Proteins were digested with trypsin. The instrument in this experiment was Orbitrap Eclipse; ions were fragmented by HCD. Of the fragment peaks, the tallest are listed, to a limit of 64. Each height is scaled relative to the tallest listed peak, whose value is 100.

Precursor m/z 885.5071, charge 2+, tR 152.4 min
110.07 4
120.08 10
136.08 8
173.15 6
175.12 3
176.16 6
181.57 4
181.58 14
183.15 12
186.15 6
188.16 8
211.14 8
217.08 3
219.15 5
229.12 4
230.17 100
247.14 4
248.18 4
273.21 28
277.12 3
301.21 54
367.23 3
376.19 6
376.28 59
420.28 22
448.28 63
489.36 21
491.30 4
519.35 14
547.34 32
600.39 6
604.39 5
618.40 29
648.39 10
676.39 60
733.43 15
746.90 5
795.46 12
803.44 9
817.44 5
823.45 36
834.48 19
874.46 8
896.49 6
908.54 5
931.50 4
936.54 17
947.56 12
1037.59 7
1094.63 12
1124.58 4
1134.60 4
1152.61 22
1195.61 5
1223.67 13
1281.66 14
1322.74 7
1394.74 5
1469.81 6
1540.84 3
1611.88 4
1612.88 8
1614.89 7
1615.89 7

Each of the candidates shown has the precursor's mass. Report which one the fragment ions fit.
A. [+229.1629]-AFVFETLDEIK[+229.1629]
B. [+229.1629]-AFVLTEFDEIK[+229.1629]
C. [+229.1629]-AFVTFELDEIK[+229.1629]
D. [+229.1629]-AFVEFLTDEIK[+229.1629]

Answer: D

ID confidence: high
Annotation:
intact tag	230.17
b2	448.28
b4	676.39
y1	376.28
b1	301.21
b5	823.45
b3	547.34
y3	618.40
a1	273.21
b8	1152.61
a2	420.28
y2	489.36
y5	834.48
b6	936.54
y4	733.43
b9	1281.66
a3	519.35
y8	1223.67
y6	947.56
a5	795.46
y7	1094.63
a4	648.39
immonium F	120.08
b7	1037.59
y9	1322.74
y3-H2O	600.39
int(FVE)	376.19
y10	1469.81
int(FV-CO)	219.15
a6	908.54
b10	1394.74
int(VE)	229.12
b8-H2O	1134.60
int(FV)	247.14
int(TD)	217.08
int(EF)	277.12